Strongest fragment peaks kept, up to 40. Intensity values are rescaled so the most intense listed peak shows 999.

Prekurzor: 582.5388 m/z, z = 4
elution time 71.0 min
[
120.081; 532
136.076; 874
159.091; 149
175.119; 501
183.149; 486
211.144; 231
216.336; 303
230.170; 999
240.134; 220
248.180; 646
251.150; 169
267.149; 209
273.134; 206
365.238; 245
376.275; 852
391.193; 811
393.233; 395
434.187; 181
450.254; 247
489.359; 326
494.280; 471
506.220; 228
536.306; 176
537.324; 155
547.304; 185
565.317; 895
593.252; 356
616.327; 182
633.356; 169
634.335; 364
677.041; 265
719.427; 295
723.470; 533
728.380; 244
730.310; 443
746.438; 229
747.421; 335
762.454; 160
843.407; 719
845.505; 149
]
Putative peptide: (tmt)-YTAYDPIFFLHHSN(deam)TDR (almost certain)
Bond coverage: 11 of 16; Protein: Hemocyanin type 1 (A0A7R6RYX0); Neutral mass: 2326.126 Da; Residues the ladder does not order: P6-L10, T15-D16
Annotation:
  120.08 F immonium
  136.08 Y immonium
  175.12 y1
  183.15 int(PI-CO)
  211.14 int(PI)
  230.17 intact tag
  251.15 int(LH)
  365.24 a1
  391.19 y3
  393.23 b1
  434.19 y7^2
  494.28 b2
  506.22 y4
  537.32 a3
  547.30 b3-H2O
  565.32 b3
  593.25 y5
  728.38 b4
  730.31 y6
  843.41 b5

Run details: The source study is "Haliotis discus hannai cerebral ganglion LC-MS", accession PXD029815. Species sampled: Haliotis discus hannai. Experimental condition: run type: fraction series; material: cerebral ganglion; time of day: 00:00 (group D) and 12:00 (group L) mixed in TMT set. Proteins were cut into peptides with trypsin. Fragmentation: HCD; instrument: LTQ FT.